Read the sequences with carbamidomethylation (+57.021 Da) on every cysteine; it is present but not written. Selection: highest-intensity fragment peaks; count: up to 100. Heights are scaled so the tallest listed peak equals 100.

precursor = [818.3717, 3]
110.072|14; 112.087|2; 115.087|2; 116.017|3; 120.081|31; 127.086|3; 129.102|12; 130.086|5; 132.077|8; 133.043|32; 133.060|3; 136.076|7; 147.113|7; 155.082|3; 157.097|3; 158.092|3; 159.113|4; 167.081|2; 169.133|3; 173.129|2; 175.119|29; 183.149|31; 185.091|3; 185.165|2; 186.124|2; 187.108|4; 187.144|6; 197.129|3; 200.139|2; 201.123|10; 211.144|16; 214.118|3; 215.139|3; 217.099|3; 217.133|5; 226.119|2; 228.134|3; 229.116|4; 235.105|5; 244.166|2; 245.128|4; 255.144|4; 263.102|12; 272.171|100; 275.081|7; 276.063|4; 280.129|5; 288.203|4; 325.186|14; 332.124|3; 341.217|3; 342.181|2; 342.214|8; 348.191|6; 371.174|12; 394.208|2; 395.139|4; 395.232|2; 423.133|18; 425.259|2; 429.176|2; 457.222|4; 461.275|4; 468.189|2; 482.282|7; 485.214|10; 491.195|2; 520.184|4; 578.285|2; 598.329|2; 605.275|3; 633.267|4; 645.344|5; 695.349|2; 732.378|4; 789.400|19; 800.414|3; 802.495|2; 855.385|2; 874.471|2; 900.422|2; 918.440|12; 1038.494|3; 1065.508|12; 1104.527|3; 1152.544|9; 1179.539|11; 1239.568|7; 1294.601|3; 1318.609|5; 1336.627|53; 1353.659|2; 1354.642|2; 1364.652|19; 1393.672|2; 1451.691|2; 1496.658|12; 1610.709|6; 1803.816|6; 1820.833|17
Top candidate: FDCPIPINCPSSFEGSYGHIR (99%)
Modifications: only the fixed ones
Calculated monoisotopic mass: 2452.0940 Da
Share of listed intensity explained: 59%
Bonds covered: 18 of 20
Peak identities: immonium H (110.072), immonium R-NH3 (112.087), immonium F (120.081), immonium C(cam) (133.043), immonium Y (136.076), internal-PS-CO (157.097), y1-NH3+ (158.092), internal-PS-H2O (167.081), y1+ (175.119), internal-PI-CO (183.149), internal-PS (185.091), internal-IN-CO (200.139), internal-PI (211.144), internal-IN (228.134), a2+ (235.105), b2+ (263.102), internal-NC (275.081), internal-DC (276.063), y2+ (288.203), internal-PIN (325.186), internal-CPI (371.174), a3+ (395.139), b3+ (423.133), y3+ (425.259), y4+ (482.282), internal-PINC (485.214), b4+ (520.184), a5+ (605.275), b5+ (633.267), y5+ (645.344), internal-PIPINC (695.349), y6+ (732.378), y7+ (789.400), y8-H2O+ (900.422), y8+ (918.440), y9+ (1065.508), y10+ (1152.544), y11+ (1239.568), y12-H2O+ (1318.609), y12+ (1336.627), y13+ (1496.658), y14+ (1610.709), y16-NH3+ (1803.816), y16+ (1820.833)

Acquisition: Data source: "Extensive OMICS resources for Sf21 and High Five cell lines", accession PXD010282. Species listed for the study: Spodoptera frugiperda and Trichoplusia ni. The sample: strain: Sf21; material: cells; extract: tryptic peptides, high pH reversed-phase prefractionated; method: MaxQuant Andromeda peak list, HCD FTMS. For digestion, trypsin was used. Fragment m/z values are singly charged equivalents where a charge could be assigned, and as recorded otherwise.